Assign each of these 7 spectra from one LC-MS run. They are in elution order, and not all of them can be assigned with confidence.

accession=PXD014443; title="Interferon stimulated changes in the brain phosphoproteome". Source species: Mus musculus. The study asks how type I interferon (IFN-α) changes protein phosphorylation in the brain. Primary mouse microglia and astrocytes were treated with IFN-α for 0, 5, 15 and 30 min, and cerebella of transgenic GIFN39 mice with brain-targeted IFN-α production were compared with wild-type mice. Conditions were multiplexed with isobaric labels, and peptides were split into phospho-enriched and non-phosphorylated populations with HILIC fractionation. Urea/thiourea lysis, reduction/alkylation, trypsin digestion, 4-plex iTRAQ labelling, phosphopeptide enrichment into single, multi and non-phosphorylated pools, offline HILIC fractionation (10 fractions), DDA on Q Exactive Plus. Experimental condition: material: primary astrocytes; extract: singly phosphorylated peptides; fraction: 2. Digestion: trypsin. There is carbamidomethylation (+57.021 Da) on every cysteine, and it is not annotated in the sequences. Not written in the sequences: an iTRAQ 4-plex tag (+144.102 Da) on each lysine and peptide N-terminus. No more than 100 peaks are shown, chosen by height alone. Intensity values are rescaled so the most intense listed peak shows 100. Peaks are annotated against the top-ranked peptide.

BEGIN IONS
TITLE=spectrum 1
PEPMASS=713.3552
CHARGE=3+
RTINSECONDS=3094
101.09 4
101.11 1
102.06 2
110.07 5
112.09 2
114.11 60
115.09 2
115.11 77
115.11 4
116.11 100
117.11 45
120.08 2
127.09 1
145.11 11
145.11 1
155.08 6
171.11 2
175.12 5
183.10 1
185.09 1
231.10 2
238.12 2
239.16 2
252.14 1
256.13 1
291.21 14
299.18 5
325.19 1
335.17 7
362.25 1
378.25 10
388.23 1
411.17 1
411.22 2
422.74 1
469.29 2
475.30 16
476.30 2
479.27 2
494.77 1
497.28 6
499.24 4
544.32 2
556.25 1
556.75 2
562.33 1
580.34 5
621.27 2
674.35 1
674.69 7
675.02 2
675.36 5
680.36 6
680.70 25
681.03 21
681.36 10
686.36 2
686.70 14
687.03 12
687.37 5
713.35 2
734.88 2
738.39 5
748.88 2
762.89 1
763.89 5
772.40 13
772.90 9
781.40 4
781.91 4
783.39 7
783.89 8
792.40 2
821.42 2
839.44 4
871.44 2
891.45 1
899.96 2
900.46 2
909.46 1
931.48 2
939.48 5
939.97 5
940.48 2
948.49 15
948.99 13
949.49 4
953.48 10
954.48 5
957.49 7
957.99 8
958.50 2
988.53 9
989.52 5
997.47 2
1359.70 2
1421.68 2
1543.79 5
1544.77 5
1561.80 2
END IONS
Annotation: 291.21 [y1 +K], 378.25 [y2 +S], 475.30 [y3 +P], 299.18 [b2 +PG], 497.28 [b4 +PT], 738.39 [b7 +PSG], 839.44 [b8 +T], 953.48 [b9 +N], 748.88 [b15²⁺], 544.32 [y4-H3PO4], 422.74 [y7-H3PO4²⁺], 988.53 [y9-H3PO4], 494.77 [y9-H3PO4²⁺], 1359.70 [y13-H3PO4], 680.36 [y13-H3PO4²⁺], 1543.79 [y15-H3PO4], 772.40 [y15-H3PO4²⁺], 871.44 [y17-H3PO4²⁺], 899.96 [y18-H3PO4²⁺], 479.27 [b4-H2O], 821.42 [b8-H2O], 783.39 [b16-H3PO4²⁺], 469.29 [a4], 680.70 [p-H3PO4³⁺], 713.35 [p³⁺], 127.09 [int(GP-CO)], 155.08 [int(GP)], 185.09 [int(PS)], 238.12 [int(GPT-H2O)], 256.13 [int(GPT)], 112.09 [immonium R-NH3], 145.11 [cleaved tag], 114.11 [tag reporter], 115.11 [tag reporter], 115.11 [tag reporter], 116.11 [tag reporter], 117.11 [tag reporter], 476.30 [y3 13C], 681.03 [p-H3PO4³⁺ 13C], 681.36 [p-H3PO4³⁺ 13C2], 772.90 [y15-H3PO4²⁺ 13C], 783.89 [b16-H3PO4²⁺ 13C], 900.46 [y18-H3PO4²⁺ 13C], 954.48 [b9 13C]
ID: PGPTPSGTNVGSSGRS(ph)PSK
Confidence: likely
Competing matches: PGPTPSGTNVGSS(ph)GRSPSK (long shot)
Localization is not certain.
Taxon: Mus musculus; Observed mass: 2137.044 Da

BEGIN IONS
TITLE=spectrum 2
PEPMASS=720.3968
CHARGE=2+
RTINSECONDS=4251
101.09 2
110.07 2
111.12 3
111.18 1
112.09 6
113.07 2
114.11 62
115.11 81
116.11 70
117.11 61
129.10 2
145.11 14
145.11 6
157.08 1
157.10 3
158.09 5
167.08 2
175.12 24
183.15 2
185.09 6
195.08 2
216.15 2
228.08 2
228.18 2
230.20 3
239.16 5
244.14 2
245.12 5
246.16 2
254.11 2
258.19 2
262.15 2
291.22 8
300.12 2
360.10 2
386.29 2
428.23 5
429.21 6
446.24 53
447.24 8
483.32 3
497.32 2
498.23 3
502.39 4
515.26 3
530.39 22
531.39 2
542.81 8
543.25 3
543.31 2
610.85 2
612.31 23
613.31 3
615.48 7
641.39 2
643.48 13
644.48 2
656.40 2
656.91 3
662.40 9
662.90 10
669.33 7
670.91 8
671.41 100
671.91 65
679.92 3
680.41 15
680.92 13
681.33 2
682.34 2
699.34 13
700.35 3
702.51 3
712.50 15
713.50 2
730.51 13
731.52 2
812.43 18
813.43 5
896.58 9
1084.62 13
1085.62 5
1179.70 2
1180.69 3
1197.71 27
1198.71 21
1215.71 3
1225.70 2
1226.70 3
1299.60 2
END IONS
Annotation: 175.12 [y1 +R], 262.15 [y2 +S], 446.24 [y4 +PS], 258.19 [b1 +L], 530.39 [b2 +K], 643.48 [b3 +L], 730.51 [b4 +S], 158.09 [y1-NH3], 244.14 [y2-H2O], 245.12 [y2-NH3], 428.23 [y4-H2O], 429.21 [y4-NH3], 515.26 [y5-H3PO4], 612.31 [y6-H3PO4], 699.34 [y7-H3PO4], 812.43 [y8-H3PO4], 1084.62 [y9-H3PO4], 542.81 [y9-H3PO4²⁺], 712.50 [b4-H2O], 896.58 [b6-H3PO4], 497.32 [b7-H3PO4²⁺], 230.20 [a1], 502.39 [a2], 615.48 [a3], 702.51 [a4], 671.41 [p-H3PO4²⁺], 157.10 [int(SP-CO)], 167.08 [int(SP-H2O)], 185.09 [int(SP)], 386.29 [int(KL)], 112.09 [immonium R-NH3], 145.11 [cleaved tag], 114.11 [tag reporter], 115.11 [tag reporter], 116.11 [tag reporter], 117.11 [tag reporter], 447.24 [y4 13C], 531.39 [b2 13C], 543.31 [y9-H3PO4²⁺ 13C], 613.31 [y6-H3PO4 13C], 644.48 [b3 13C], 671.91 [p-H3PO4²⁺ 13C], 700.35 [y7-H3PO4 13C], 713.50 [b4-H2O 13C], 731.52 [b4 13C], 813.43 [y8-H3PO4 13C], 1085.62 [y9-H3PO4 13C]
ID: LKLSPS(ph)PSSR
Confidence: near certain
Competing matches: -
Modified residues: phosphorylation on S6; Molecular formula: C54[13C]6H107N16[15N]2O20P; Theoretical neutral mass: 1438.7789 Da; Precursor mass error: +0.1 ppm; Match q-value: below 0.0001; Observed mass: 1438.779 Da

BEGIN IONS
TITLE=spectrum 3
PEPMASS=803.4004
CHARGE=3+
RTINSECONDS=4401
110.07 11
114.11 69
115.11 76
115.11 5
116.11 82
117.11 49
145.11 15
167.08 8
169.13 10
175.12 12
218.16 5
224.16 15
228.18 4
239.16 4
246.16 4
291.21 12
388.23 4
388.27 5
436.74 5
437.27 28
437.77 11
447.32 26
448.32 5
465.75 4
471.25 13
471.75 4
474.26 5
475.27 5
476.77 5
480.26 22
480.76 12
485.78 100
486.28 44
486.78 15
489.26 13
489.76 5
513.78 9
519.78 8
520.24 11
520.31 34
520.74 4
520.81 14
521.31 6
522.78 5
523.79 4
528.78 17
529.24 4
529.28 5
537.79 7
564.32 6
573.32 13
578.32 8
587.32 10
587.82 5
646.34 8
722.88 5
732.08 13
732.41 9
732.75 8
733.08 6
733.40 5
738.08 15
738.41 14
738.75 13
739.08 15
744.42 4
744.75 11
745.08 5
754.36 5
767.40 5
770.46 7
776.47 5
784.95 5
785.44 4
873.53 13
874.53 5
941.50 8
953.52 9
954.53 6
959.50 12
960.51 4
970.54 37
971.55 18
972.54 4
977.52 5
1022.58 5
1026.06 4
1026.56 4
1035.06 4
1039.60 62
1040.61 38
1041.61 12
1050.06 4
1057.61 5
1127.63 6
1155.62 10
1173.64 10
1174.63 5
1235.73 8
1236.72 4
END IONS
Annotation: 291.21 [y1 +K], 447.32 [y2 +R], 224.16 [y2²⁺], 776.47 [y5 +TLD], 873.53 [y6 +P], 437.27 [y6²⁺], 246.16 [b1 +T], 1039.60 [y8-H3PO4], 520.31 [y8-H3PO4²⁺], 1235.73 [y10-H3PO4], 977.52 [b7-H3PO4], 489.26 [b7-H3PO4²⁺], 529.24 [b7-H2O²⁺], 537.79 [b8-H3PO4²⁺], 1173.64 [b9-H3PO4], 587.32 [b9-H3PO4²⁺], 218.16 [a1], 145.11 [cleaved tag], 114.11 [tag reporter], 115.11 [tag reporter], 115.11 [tag reporter], 116.11 [tag reporter], 117.11 [tag reporter], 437.77 [y6²⁺ 13C], 448.32 [y2 13C], 489.76 [b7-H3PO4²⁺ 13C], 520.81 [y8-H3PO4²⁺ 13C], 521.31 [y8-H3PO4²⁺ 13C2], 587.82 [b9-H3PO4²⁺ 13C], 874.53 [y6 13C], 1040.61 [y8-H3PO4 13C], 1041.61 [y8-H3PO4 13C2], 1174.63 [b9-H3PO4 13C]
ID: TS(ph)SKESSPVPS(ph)PTLDRK
Confidence: toss-up
Competing matches: TSS(ph)KESSPVPS(ph)PTLDRK (long shot)
Localization is not certain.
Taxon: Mus musculus; Observed mass: 2407.179 Da

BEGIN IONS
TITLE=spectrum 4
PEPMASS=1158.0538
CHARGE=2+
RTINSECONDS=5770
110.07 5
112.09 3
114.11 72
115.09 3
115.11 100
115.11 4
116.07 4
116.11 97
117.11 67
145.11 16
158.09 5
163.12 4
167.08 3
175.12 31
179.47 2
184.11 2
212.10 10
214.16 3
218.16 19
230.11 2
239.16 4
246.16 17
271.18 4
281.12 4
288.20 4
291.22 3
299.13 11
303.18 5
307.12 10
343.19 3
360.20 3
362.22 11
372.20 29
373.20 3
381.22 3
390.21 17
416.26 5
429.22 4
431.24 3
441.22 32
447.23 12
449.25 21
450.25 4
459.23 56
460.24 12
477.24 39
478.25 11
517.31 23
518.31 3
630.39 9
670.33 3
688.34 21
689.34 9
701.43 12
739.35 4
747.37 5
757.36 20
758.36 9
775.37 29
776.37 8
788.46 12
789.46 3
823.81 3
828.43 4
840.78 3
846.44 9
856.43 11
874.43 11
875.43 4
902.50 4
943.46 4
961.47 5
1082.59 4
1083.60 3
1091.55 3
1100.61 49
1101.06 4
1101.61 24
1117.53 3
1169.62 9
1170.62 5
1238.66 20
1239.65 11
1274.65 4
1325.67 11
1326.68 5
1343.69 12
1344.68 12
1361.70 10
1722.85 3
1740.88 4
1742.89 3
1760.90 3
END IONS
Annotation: 175.12 [y1 +R], 288.20 [y2 +L], 416.26 [y3 +Q], 517.31 [y4 +T], 630.39 [y5 +I], 701.43 [y6 +A], 788.46 [y7 +S], 902.50 [y8 +N], 1100.61 [y10 +PT], 246.16 [b1 +T], 303.18 [b2 +G], 390.21 [b3 +S], 477.24 [b4 +S], 688.34 [b6 +PN], 775.37 [b7 +S], 874.43 [b8 +V], 961.47 [b9 +S], 158.09 [y1-NH3], 271.18 [y2-NH3], 1082.59 [y10-H2O], 1169.62 [y11-H3PO4], 1343.69 [y13-H3PO4], 1740.88 [y17-H3PO4], 372.20 [b3-H2O], 459.23 [b4-H2O], 670.33 [b6-H2O], 757.36 [b7-H2O], 856.43 [b8-H2O], 943.46 [b9-H2O], 1117.53 [b11-H3PO4], 218.16 [a1], 362.22 [a3], 449.25 [a4], 747.37 [a7], 846.44 [a8], 184.11 [int(PN-CO)], 212.10 [int(PN)], 230.11 [int(TQ)], 281.12 [int(SPN-H2O)], 299.13 [int(SPN)], 343.19 [int(ITQ)], 112.09 [immonium R-NH3], 145.11 [cleaved tag], 114.11 [tag reporter], 115.11 [tag reporter], 115.11 [tag reporter], 116.11 [tag reporter], 117.11 [tag reporter], 373.20 [b3-H2O 13C], 450.25 [a4 13C], 460.24 [b4-H2O 13C], 478.25 [b4 13C], 518.31 [y4 13C], 689.34 [b6 13C], 758.36 [b7-H2O 13C], 776.37 [b7 13C], 789.46 [y7 13C], 875.43 [b8 13C], 1083.60 [y10-H2O 13C], 1101.61 [y10 13C], 1170.62 [y11-H3PO4 13C], 1344.68 [y13-H3PO4 13C]
ID: TGSSPNSVSSS(ph)PTNSAITQLR
Confidence: very likely
Competing matches: -
Modified residues: phosphorylation on S11; Molecular formula: C88[13C]3H156N28[15N]O39P; Theoretical neutral mass: 2314.0924 Da; Precursor mass error: +0.3 ppm; Taxon: Mus musculus; Observed mass: 2314.093 Da

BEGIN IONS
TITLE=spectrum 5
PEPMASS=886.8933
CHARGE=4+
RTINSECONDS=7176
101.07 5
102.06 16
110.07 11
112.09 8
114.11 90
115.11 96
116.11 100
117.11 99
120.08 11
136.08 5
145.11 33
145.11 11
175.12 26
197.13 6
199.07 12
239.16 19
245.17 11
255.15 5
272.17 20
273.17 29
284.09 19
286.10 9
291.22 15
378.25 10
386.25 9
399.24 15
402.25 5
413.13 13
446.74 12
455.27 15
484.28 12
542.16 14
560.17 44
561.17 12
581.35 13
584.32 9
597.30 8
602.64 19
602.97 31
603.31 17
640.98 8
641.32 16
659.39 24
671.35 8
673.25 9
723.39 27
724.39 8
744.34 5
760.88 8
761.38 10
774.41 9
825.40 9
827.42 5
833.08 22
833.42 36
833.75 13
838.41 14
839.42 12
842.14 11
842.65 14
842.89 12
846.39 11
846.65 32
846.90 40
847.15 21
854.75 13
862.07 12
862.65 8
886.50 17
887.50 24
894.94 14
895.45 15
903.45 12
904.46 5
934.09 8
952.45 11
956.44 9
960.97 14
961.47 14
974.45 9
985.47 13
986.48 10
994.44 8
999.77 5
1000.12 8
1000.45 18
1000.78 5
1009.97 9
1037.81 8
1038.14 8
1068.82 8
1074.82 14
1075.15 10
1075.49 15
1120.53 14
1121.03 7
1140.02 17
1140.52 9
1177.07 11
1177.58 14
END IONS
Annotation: 175.12 [y1 +R], 272.17 [y2 +P], 399.24 [y7²⁺], 744.34 [y18³⁺], 273.17 [b1 +Q], 386.25 [b2 +L], 255.15 [y2-NH3], 581.35 [y5-NH3], 455.27 [b3-H3PO4], 584.32 [b4-H3PO4], 671.35 [b5-H3PO4], 974.45 [b8-H3PO4], 245.17 [a1], 101.07 [immonium Q], 102.06 [immonium E], 112.09 [immonium R-NH3], 120.08 [immonium F], 136.08 [immonium Y], 145.11 [cleaved tag], 114.11 [tag reporter], 115.11 [tag reporter], 116.11 [tag reporter], 117.11 [tag reporter]
ID: QLS(ph)ESESSLEMDDERYFNEM(ox)SAQGLRPR
Confidence: likely
Competing matches: QLSES(ph)ESSLEMDDERYFNEM(ox)SAQGLRPR (long shot)
Localization is not certain.
Taxon: Mus musculus; Observed mass: 3543.544 Da

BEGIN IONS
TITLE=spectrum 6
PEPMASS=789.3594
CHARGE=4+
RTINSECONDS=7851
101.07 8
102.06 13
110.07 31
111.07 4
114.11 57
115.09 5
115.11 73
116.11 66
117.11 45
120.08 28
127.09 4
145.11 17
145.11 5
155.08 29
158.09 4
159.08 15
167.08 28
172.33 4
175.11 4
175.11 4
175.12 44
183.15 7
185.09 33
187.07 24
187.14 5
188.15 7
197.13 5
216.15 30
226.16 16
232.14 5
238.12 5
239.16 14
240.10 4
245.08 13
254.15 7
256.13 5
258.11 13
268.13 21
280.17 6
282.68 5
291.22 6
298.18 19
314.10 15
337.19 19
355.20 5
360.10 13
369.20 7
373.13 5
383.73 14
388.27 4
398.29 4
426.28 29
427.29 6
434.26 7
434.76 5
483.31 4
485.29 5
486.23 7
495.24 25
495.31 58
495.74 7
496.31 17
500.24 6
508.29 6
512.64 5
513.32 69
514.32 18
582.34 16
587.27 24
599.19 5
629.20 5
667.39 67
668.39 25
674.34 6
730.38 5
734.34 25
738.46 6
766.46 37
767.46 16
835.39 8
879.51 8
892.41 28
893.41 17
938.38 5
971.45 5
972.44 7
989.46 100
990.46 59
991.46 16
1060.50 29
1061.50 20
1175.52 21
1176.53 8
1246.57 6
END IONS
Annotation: 175.12 [y1 +R], 369.20 [y3 +GH], 500.24 [y4 +M], 587.27 [y5 +S], 734.34 [y6 +F], 835.39 [y7 +T], 892.41 [y8 +G], 989.46 [y9 +P], 495.24 [y9²⁺], 1060.50 [y10 +A], 1175.52 [y11 +D], 1246.57 [y12 +A], 216.15 [b1 +A], 426.28 [b3 +PL], 513.32 [b4 +S], 667.39 [b6 +PG], 766.46 [b7 +V], 158.09 [y1-NH3], 971.45 [y9-H2O], 972.44 [y9-NH3], 486.23 [y9-H2O²⁺], 938.38 [y18-NH3²⁺], 495.31 [b4-H2O], 188.15 [a1], 398.29 [a3], 738.46 [a7], 127.09 [int(PG-CO)], 155.08 [int(PG)], 159.08 [int(GT)], 167.08 [int(SP-H2O)], 185.09 [int(SP)], 187.07 [int(DA)], 238.12 [int(PGT-H2O)], 245.08 [int(DE)], 254.15 [int(PGV)], 256.13 [int(PGT)], 258.11 [int(DAA)], 280.17 [int(PLS-H2O)], 298.18 [int(PLS)], 355.20 [int(LSPG)], 360.10 [int(DDE)], 373.13 [int(DAAD)], 102.06 [immonium E], 110.07 [immonium H], 120.08 [immonium F], 145.11 [cleaved tag], 114.11 [tag reporter], 115.11 [tag reporter], 116.11 [tag reporter], 117.11 [tag reporter], 111.07 [immonium H 13C], 427.29 [b3 13C], 495.74 [y9²⁺ 13C], 496.31 [b4-H2O 13C], 514.32 [b4 13C], 668.39 [b6 13C], 767.46 [b7 13C], 893.41 [y8 13C], 990.46 [y9 13C], 991.46 [y9 13C2], 1061.50 [y10 13C], 1176.53 [y11 13C]
ID: APLSPGVTTT(ph)LTDDEDAADAPGTFSMGHR
Confidence: toss-up
Competing matches: APLSPGVTT(ph)TLTDDEDAADAPGTFSMGHR (long shot); APLSPGVTTTLT(ph)DDEDAADAPGTFSMGHR (long shot)
Localization is not certain.
Taxon: Mus musculus; Observed mass: 3153.408 Da

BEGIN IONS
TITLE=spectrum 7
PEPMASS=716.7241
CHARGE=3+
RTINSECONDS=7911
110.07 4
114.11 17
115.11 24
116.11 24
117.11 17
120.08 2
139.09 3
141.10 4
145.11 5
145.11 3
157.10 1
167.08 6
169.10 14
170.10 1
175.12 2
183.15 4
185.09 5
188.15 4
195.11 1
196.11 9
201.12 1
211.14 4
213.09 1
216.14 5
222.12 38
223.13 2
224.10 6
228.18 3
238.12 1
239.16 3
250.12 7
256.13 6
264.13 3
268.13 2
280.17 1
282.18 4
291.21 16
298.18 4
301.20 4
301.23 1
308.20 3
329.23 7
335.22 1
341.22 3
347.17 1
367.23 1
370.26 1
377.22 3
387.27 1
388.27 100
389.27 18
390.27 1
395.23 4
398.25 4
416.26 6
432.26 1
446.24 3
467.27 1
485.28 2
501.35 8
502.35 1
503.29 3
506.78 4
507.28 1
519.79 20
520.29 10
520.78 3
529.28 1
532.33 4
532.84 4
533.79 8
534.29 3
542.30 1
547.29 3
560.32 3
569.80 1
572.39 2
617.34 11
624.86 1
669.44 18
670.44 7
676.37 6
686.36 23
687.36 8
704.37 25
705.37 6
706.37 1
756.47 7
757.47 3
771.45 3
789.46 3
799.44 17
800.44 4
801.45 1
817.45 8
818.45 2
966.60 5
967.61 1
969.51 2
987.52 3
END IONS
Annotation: 291.21 [y1 +K], 388.27 [y2 +P], 501.35 [y3 +L], 572.39 [y4 +A], 669.44 [y5 +P], 335.22 [y5²⁺], 756.47 [y6 +S], 966.60 [y8 +PL], 532.33 [y9²⁺ +P], 216.14 [b1 +A], 329.23 [b2 +L], 416.26 [b3 +S], 503.29 [b4 +S], 560.32 [b5 +G], 617.34 [b6 +G], 704.37 [b7 +S], 817.45 [b8 +I], 370.26 [y2-H2O], 398.25 [b3-H2O], 485.28 [b4-H2O], 542.30 [b5-H2O], 686.36 [b7-H2O], 799.44 [b8-H2O], 987.52 [b10-H3PO4], 188.15 [a1], 301.23 [a2], 676.37 [a7], 789.46 [a8], 141.10 [int(PA-CO)], 157.10 [int(SP-CO)], 167.08 [int(SP-H2O)], 169.10 [int(PA)], 183.15 [int(PL-CO)], 185.09 [int(SP)], 195.11 [int(PP)], 201.12 [int(LS)], 211.14 [int(PL)], 238.12 [int(SPA-H2O)], 256.13 [int(SPA)], 280.17 [int(PLS-H2O)], 282.18 [int(PAL)], 298.18 [int(PLS)], 308.20 [int(PPL)], 395.23 [int(PPLS)], 145.11 [cleaved tag], 114.11 [tag reporter], 115.11 [tag reporter], 116.11 [tag reporter], 117.11 [tag reporter], 170.10 [int(PA) 13C], 389.27 [y2 13C], 390.27 [y2 13C2], 502.35 [y3 13C], 532.84 [y9²⁺ 13C], 670.44 [y5 13C], 687.36 [b7-H2O 13C], 705.37 [b7 13C], 706.37 [b7 13C2], 757.47 [y6 13C], 800.44 [b8-H2O 13C], 801.45 [b8-H2O 13C2], 818.45 [b8 13C], 967.61 [y8 13C]
ID: ALSSGGSITS(ph)PPLSPALPK
Confidence: very likely
Competing matches: ALSSGGSIT(ph)SPPLSPALPK (long shot)
Localization is not certain.
Modified residues: phosphorylation on S10; Molecular formula: C87[13C]6H159N22[15N]2O31P; Theoretical neutral mass: 2147.1483 Da; Precursor mass error: +1.0 ppm; Taxon: Mus musculus; Observed mass: 2147.150 Da